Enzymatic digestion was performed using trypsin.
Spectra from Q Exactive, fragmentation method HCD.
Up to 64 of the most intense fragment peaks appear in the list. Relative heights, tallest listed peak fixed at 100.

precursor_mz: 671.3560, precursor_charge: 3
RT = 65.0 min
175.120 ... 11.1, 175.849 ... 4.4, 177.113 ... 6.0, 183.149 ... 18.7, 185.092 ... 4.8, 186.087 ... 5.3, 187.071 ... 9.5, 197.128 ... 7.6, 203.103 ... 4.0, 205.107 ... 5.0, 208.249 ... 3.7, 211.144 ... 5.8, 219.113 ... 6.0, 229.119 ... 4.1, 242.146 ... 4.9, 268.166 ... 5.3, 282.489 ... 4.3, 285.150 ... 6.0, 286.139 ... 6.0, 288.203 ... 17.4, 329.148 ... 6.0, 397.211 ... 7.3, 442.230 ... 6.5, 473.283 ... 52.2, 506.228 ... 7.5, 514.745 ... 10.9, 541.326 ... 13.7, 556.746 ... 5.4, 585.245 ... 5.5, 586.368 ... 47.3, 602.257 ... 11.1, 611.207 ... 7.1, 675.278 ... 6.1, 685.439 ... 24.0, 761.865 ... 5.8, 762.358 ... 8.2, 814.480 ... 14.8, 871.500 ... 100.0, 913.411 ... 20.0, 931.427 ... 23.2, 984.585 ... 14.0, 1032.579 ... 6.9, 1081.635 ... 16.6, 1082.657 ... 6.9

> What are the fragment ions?
175.120 y1
288.203 y2
473.283 y4
586.368 y5
685.439 y6
814.480 y7
871.500 y8
984.585 y9
1081.635 y10
541.326 y10²⁺
329.148 b3
442.230 b4
602.257 b5
931.427 b8
585.245 b5-NH3
913.411 b8-H2O
183.149 int(PI-CO)
186.087 int(GQ)
187.071 int(GE)
211.144 int(PI)
229.119 int(EV)
268.166 int(PIG)
286.139 int(GEV)
397.211 int(PIGE)

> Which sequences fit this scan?
#1 QAELC[Carbamidomethyl]ITDPIGEVLGQIR (prob. 99%)

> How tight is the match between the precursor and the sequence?
The calculated m/z is 671.3542, so the error is +2.7 ppm.

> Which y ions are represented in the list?
y1, y2, y4, y5, y6, y7, y8, y9 and y10.